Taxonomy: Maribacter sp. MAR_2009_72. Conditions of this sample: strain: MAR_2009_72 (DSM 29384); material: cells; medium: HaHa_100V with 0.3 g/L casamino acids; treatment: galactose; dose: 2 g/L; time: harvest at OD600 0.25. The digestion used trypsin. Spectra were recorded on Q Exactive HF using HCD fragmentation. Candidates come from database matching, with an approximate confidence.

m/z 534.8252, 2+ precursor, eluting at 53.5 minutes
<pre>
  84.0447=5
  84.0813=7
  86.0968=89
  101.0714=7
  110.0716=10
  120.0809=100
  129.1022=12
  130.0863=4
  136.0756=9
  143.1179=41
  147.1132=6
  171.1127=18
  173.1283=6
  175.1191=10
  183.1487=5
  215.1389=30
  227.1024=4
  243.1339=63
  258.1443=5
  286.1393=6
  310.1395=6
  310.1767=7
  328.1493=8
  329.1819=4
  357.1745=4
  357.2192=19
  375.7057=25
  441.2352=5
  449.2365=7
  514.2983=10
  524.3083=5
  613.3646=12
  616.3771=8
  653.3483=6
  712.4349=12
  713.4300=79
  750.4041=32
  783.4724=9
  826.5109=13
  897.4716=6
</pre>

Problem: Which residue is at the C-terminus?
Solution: Arginine [R].

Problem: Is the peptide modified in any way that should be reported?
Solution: Nope.

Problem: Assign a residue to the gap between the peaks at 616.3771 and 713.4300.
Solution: The residue matching the gap of 97.0529 is proline (P), residue mass 97.0528.

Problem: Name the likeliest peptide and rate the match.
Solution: LEIPSQILR [0.99]

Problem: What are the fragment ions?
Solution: 86.10 (L/I immonium) | 713.43 (y6+) | 243.13 (b2+) | 215.14 (a2+) | 357.22 (y6++) | 826.51 (y7+) | 175.12 (y1+) | 616.38 (y5+) | 101.07 (Q immonium) | 84.04 (E-H2O immonium) | 329.18 (int SQI)

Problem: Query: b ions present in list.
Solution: b2.

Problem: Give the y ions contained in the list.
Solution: y1, y5, y6 and y7.